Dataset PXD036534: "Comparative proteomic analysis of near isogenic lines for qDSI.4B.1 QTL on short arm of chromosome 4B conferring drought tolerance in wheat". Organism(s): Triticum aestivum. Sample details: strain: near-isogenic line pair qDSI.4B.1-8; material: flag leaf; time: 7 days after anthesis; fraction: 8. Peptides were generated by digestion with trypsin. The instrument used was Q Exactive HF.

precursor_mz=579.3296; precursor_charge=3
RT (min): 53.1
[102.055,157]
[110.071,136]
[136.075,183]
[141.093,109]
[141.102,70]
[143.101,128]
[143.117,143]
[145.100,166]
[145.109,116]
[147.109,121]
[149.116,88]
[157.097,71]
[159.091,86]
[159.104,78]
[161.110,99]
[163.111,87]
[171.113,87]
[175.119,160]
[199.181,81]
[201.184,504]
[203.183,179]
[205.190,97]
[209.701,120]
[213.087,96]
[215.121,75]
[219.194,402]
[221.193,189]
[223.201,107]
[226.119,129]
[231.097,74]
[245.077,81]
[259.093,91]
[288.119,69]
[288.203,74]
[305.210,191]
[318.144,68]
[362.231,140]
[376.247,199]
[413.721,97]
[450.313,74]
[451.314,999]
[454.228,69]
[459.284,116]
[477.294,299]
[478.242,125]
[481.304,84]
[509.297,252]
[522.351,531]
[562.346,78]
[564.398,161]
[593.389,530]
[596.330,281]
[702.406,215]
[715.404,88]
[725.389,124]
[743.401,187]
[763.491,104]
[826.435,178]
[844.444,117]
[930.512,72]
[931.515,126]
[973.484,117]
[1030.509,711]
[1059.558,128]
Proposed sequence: [+304.2054]-GFSFTEGIAAK[+304.2054] (prob. 0.99)
Mods: an iTRAQ 8-plex tag on the N-terminus and an iTRAQ 8-plex tag on K11; Elemental formula: C66[13C]14H126N18[15N]2O22; Monoisotopic mass: 1734.9766 Da; Error: -5.5 ppm; Matched intensity: 45%; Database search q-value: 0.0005; Precursor neutral mass: 1734.967 Da
Peaks accounted for:
451.314  y1
1030.509  b7
522.351  y2
593.389  y3
596.330  b3
509.297  b2
305.210  intact tag
743.401  b4
826.435  b5-H2O
102.055  immonium E
362.231  b1
725.389  b4-H2O
973.484  b6
844.444  b5
763.491  y5
715.404  a4
481.304  a2
288.119  internal TEG